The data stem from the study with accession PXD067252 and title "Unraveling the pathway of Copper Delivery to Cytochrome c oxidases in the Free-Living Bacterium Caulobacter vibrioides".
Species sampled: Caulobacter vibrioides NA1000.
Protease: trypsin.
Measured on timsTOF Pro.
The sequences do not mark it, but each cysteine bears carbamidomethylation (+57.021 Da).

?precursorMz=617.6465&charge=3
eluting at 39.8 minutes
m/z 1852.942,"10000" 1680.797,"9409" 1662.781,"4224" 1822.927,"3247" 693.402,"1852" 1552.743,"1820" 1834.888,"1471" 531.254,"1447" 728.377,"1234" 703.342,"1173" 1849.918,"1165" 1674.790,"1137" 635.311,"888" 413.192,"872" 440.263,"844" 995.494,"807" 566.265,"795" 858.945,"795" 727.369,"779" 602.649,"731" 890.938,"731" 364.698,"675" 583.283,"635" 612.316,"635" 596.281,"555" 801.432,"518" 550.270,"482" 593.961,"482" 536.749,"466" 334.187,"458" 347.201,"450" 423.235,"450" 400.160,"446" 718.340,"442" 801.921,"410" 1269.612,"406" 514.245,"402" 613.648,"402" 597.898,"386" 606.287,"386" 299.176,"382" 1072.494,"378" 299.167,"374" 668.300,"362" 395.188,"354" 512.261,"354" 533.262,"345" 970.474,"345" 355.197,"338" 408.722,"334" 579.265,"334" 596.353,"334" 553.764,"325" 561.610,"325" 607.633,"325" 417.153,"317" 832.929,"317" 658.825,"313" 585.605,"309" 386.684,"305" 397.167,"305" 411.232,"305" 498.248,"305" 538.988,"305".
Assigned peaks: 1680.797 y14, 1662.781 y14-H2O, 1552.743 y13, 531.254 y4, 703.342 y12++, 413.192 internal QFH, 995.494 b9, 566.265 b5-NH3, 727.369 y6, 612.316 y5-H2O, 596.281 internal PVHFD, 593.961 y15+++, 536.749 y9++, 334.187 internal HPV, 400.160 internal HFD, 299.176 b3, 1072.494 y9, 512.261 internal VQFH, 553.764 b10-H2O++, 498.248 b9++
Rank 1: AVQFHPVTDEPVHFDL (confidence 45%)
Observed mass: 1849.918 Da